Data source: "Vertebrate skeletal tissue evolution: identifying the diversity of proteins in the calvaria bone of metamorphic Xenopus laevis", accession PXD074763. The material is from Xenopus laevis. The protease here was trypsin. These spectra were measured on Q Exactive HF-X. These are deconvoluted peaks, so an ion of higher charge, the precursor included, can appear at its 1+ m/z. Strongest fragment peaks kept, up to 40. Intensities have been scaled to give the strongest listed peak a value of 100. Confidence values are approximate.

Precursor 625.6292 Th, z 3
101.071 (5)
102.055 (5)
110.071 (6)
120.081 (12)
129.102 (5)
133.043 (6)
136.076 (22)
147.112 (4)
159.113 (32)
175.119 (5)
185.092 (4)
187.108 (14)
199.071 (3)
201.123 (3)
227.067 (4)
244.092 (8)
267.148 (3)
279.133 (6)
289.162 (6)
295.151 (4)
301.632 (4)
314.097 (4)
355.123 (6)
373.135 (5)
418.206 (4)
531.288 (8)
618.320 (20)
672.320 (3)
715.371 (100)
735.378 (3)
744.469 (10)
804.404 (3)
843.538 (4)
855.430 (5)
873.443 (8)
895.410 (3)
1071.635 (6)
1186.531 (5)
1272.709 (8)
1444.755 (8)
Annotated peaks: y1 +R 175.119, y2 +N 289.162, y3 +E 418.206, y4 +L 531.288, y5 +S 618.320, y6 +P 715.371, y8 +GT 873.443, b2 +SV 187.108, b6 672.320, y8-H2O 855.430, y11-NH3 1186.531, a2 159.113, internal-PS 185.092, internal-SL 201.123, internal-DQ 244.092, internal-EDQ-H2O 355.123, internal-EDQ 373.135, imm. Q 101.071, imm. E 102.055
Match: SVEDQLNSEGTPSLENR
Probability correct: 0.99
Next best: none
Chemical formula: C75H123N23O33 | Calculated monoisotopic mass: 1873.8654 Da | Error: +0.2 ppm | Explained intensity: 66% | Cleavages seen: 9 of 16 | Precursor neutral mass: 1873.866 Da | Residues whose order the peaks leave open: S1-V2, E3-L6, N7-E9, G10-T11